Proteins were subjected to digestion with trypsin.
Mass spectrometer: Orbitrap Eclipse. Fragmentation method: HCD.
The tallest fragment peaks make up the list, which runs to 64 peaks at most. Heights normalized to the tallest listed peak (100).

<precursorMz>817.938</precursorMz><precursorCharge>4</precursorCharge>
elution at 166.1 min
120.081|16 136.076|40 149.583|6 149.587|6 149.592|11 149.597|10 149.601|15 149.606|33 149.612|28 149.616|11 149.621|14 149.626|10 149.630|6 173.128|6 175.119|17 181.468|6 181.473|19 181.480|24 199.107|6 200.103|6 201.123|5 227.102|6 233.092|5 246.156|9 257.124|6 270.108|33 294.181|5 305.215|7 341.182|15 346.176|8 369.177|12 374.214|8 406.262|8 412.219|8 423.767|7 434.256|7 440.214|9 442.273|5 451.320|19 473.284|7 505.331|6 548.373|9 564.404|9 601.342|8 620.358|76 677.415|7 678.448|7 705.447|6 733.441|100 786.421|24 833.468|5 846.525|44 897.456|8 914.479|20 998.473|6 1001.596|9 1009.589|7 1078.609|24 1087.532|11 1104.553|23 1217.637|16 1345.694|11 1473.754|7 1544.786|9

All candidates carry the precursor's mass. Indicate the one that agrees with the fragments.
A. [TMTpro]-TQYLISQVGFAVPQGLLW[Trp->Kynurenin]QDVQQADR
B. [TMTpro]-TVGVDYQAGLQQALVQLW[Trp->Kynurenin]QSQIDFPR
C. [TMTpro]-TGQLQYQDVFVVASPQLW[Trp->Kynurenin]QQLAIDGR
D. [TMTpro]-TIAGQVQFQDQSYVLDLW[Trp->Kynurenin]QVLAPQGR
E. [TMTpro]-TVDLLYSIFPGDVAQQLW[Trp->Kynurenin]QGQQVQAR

Best fit: E

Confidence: fairly confident
Annotated peaks:
175.119 → y(1)+
246.156 → y(2)+
374.214 → y(3)+
473.284 → y(4)+
601.342 → y(5)+
786.421 → y(7)+
914.479 → y(8)+
1104.553 → y(9)+
1217.637 → y(10)+
1345.694 → y(11)+
1473.754 → y(12)+
1544.786 → y(13)+
406.262 → b(1)+
505.331 → b(2)+
620.358 → b(3)+
733.441 → b(4)+
846.525 → b(5)+
1009.589 → b(6)+
897.456 → y(8)-NH3+
1087.532 → y(9)-NH3+
1078.609 → b(7)-H2O+
705.447 → a(4)+
173.128 → internal SI-CO
200.103 → internal AQ
201.123 → internal SI
257.124 → internal QQ
270.108 → internal PGD
369.177 → internal PGDV
440.214 → internal PGDVA
120.081 → immonium F
136.076 → immonium Y
305.215 → cleaved tag